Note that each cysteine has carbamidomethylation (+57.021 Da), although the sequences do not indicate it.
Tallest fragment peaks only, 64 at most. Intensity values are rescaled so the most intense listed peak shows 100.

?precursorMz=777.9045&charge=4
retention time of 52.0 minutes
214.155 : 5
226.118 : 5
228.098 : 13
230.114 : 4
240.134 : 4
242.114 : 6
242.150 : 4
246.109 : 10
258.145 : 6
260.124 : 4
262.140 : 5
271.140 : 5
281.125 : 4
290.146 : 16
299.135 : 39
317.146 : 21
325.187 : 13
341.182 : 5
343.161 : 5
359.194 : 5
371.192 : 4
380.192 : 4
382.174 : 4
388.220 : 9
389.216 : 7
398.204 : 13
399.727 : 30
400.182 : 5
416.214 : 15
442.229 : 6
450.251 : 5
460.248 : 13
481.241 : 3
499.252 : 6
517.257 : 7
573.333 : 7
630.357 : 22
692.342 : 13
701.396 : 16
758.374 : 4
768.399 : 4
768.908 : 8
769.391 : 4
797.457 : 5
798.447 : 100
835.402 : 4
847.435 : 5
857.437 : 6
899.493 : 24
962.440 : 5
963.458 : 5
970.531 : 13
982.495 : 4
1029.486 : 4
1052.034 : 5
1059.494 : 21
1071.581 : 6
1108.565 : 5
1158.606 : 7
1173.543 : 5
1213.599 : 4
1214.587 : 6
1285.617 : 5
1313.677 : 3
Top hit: SASAVTGTTVISQGHPVQTQSTATPAGLAVN[+0.9840]R
ID confidence: good
Alternatives: none close
Molecular formula: C130H218N40O48 | Monoisotopic mass: 3107.5847 Da | Precursor mass error: +1.3 ppm | Explained intensity: 76% | Species: Myxococcus xanthus | Precursor neutral mass: 3107.589 Da | Order taken from the database: S1-S3, G7-Q20, N31-R32
Fragment assignments: {"y8+": 798.447, "b4-H2O+": 299.135, "y8++": 399.727, "y9+": 899.493, "y6+": 630.357, "b4+": 317.146, "y2+": 290.146, "y7+": 701.396, "b5+": 416.214, "b3-H2O+": 228.098, "y4+": 460.248, "internal PVQ": 325.187, "y10+": 970.531, "b5-H2O+": 398.204, "b3+": 246.109, "a5+": 388.220, "y12+": 1158.606, "b6+": 517.257, "y3+": 389.216, "y5+": 573.333, "b10-H2O+": 857.437, "internal SAV": 258.145, "y11+": 1071.581, "internal TGT-H2O": 242.114, "b6-H2O+": 499.252, "internal SAVT": 359.194, "internal PAG": 226.118, "y21-H2O++": 1052.034, "y9++": 450.251, "y22-H2O++": 1108.565, "internal ATPA": 341.182, "internal AGL": 242.150, "internal TATP": 371.192, "b9-H2O+": 758.374, "internal TGT": 260.124, "internal SAV-H2O": 240.134, "internal QT": 230.114}

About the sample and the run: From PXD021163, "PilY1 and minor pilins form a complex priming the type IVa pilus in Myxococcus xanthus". Organism: Myxococcus xanthus DK 1622. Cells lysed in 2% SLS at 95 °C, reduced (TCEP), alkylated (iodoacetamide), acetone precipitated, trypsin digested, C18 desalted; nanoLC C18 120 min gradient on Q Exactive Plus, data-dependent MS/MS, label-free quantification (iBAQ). Sample conditions: strain: DK1622 derivative. The protein sample was treated with trypsin for digestion.